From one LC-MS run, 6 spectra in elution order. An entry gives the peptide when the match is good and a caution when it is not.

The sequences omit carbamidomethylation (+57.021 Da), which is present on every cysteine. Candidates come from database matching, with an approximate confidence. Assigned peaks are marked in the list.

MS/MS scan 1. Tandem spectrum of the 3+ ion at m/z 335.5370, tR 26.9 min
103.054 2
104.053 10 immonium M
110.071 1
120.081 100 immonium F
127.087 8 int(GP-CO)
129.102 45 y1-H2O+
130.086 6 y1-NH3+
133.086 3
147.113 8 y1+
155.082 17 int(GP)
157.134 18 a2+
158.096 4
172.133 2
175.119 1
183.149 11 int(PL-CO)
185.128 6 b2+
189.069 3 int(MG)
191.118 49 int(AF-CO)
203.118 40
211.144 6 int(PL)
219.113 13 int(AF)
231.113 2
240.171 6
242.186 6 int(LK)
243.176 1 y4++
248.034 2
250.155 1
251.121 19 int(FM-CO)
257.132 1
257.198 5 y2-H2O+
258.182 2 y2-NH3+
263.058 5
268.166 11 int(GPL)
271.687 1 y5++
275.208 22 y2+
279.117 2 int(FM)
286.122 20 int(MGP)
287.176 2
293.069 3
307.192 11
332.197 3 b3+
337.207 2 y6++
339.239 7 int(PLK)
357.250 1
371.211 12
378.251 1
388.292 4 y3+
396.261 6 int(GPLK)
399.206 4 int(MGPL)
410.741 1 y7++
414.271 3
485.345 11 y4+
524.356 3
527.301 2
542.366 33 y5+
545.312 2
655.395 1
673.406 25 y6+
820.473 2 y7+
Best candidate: LAFMGPLKK (confident)
Backbone bonds with an ion: 7 of 8; Observed mass: 1003.589 Da

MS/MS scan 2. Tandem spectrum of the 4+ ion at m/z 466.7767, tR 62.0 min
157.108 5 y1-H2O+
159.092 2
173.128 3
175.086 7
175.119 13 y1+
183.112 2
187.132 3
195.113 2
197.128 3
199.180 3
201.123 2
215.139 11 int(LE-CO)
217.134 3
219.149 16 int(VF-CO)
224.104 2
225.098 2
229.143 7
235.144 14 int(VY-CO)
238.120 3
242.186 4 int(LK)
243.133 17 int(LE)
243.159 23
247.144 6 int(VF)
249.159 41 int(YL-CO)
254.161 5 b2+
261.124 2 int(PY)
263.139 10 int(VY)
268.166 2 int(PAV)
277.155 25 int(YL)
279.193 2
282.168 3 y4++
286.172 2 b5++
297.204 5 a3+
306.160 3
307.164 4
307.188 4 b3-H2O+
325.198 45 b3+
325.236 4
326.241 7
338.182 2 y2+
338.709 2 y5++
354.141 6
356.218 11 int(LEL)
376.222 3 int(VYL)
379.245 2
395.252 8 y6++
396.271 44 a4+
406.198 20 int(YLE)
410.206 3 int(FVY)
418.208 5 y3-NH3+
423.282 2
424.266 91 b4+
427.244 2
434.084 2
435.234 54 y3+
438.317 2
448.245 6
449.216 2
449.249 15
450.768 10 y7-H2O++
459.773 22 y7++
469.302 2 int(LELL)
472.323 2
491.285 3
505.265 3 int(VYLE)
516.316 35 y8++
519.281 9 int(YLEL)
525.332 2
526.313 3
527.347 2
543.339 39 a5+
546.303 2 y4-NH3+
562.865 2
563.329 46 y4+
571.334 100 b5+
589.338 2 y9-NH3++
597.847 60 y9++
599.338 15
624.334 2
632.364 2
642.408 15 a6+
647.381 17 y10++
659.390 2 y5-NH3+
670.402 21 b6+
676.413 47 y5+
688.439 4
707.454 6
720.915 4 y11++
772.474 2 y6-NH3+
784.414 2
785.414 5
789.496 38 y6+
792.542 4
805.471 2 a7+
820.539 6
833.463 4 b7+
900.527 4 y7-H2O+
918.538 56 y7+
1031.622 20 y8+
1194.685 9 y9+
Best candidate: RPAVFVYLELLKPYR (confident)
Backbone bonds with an ion: 13 of 14; Taxon: Drosophila melanogaster; Observed mass: 1863.078 Da

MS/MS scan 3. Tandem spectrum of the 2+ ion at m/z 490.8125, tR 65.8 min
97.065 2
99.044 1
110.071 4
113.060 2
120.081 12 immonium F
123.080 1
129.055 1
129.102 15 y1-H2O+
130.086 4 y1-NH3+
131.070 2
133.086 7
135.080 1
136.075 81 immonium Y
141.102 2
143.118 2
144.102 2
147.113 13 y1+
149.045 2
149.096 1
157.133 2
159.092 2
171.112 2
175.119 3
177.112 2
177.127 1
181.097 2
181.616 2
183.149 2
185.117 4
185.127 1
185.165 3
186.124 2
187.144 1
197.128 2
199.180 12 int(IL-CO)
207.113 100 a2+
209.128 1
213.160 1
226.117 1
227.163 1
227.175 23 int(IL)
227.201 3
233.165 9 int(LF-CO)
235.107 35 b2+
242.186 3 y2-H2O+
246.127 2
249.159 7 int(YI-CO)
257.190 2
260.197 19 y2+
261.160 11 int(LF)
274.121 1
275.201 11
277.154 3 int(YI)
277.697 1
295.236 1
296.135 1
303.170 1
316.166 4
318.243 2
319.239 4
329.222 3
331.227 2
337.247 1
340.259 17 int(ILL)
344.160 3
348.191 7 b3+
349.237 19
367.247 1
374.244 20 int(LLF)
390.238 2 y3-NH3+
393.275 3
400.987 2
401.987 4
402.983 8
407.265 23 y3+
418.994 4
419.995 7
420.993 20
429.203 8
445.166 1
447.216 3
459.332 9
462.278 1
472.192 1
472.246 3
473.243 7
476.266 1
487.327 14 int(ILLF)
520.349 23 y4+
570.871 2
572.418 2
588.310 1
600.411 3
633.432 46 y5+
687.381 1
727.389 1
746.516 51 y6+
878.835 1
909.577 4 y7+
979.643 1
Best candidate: AYILLFLK (confident)
Backbone bonds with an ion: 7 of 7; Taxon: Drosophila melanogaster; Observed mass: 979.610 Da

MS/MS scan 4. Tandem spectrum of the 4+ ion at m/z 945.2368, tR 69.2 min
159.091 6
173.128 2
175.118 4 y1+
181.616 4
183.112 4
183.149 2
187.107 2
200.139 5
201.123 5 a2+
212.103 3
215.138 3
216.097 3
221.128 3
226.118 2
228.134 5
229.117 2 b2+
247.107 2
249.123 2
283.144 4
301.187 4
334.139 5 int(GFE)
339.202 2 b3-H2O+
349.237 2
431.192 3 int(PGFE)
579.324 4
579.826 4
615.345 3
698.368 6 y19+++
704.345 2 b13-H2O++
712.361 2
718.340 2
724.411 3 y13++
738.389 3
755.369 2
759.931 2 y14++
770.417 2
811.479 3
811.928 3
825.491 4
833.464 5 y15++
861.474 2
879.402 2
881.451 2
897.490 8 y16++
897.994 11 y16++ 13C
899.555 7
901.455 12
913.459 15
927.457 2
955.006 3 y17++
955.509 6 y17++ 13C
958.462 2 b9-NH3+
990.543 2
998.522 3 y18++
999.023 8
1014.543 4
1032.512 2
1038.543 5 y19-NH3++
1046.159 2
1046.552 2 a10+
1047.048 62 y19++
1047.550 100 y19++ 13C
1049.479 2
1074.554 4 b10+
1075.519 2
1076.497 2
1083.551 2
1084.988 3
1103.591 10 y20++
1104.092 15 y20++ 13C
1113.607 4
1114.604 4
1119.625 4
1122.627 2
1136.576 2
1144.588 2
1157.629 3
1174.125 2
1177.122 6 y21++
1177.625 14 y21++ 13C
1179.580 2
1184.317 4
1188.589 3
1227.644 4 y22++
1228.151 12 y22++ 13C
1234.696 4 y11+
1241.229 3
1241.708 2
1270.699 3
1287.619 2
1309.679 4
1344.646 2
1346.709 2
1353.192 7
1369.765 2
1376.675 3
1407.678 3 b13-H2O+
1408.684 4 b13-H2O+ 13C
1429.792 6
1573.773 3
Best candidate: EVKPGFESTVSYTFLPSDQFAGRPFGLNIALAYR (fairly confident)
Backbone bonds with an ion: 14 of 33; Taxon: Drosophila melanogaster; Observed mass: 3776.918 Da

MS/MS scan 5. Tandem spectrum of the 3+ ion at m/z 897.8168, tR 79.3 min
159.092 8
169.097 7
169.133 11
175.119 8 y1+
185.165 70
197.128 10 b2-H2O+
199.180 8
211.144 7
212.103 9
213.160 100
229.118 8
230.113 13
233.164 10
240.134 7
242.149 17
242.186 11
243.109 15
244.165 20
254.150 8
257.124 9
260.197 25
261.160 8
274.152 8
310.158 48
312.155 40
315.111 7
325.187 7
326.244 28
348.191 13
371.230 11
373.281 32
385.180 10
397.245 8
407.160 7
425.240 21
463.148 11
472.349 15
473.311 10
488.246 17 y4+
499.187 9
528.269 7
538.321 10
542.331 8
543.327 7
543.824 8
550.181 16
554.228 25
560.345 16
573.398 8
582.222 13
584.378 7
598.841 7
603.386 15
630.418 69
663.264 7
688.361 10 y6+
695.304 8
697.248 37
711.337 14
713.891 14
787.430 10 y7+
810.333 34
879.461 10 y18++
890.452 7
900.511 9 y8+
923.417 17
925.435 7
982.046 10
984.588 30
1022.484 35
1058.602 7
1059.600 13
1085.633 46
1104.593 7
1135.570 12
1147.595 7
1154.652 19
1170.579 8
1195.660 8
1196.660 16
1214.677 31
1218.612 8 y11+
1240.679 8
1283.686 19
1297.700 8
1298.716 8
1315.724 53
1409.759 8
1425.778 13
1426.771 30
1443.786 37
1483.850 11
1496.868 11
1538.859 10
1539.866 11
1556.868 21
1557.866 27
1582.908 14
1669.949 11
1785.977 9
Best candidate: LTYPQIFAAGALAGVCSALVTVPTDR (leaning)
Observed mass: 2690.429 Da

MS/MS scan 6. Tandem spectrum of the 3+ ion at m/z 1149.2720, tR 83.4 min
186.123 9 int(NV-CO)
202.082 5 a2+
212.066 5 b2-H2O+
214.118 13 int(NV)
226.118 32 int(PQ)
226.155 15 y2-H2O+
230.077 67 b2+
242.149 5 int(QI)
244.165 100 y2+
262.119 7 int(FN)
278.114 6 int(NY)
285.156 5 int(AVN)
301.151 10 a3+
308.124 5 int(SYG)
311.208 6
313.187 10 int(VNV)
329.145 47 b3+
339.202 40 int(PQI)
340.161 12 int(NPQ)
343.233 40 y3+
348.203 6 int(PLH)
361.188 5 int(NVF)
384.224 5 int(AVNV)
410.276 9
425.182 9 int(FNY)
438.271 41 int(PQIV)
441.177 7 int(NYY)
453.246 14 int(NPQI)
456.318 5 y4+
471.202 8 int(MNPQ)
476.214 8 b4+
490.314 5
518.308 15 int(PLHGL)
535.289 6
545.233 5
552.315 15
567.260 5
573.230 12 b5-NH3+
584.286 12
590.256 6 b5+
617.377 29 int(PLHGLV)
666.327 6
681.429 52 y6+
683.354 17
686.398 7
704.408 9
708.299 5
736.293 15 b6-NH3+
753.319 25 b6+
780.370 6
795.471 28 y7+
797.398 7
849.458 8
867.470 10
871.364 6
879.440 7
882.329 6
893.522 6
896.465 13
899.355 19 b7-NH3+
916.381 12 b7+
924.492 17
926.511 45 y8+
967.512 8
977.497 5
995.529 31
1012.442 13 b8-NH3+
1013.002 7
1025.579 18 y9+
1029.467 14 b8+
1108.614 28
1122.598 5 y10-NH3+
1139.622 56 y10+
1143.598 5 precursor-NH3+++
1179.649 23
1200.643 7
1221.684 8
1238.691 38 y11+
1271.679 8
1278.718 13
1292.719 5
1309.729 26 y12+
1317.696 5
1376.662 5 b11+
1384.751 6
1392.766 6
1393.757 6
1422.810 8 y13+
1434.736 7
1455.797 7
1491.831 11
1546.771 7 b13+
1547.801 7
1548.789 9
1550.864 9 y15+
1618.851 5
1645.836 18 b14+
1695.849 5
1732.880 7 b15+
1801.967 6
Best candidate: DNVFNYYIPLHGLVSYGALAVNVMNPQIVPK (confident)
Backbone bonds with an ion: 23 of 30; Taxon: Drosophila melanogaster; Observed mass: 3444.794 Da

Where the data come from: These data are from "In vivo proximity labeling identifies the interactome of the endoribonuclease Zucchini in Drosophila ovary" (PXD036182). Sample origin: Drosophila melanogaster. Ovaries lysed in SDS, acetone precipitated, urea denatured, reduced, alkylated, trypsin digested; biotinylated peptides enriched on streptavidin beads and eluted with acetonitrile/TFA; label-free LC-MS/MS on Orbitrap Eclipse. Experimental condition: material: ovary; genotype: transgenic Zucchini-TurboID; treatment: bait: Zucchini-TurboID; extract: streptavidin-enriched biotinylated peptides. Digestion was done with trypsin. Instrument used: Orbitrap Eclipse. Fragmentation used: HCD.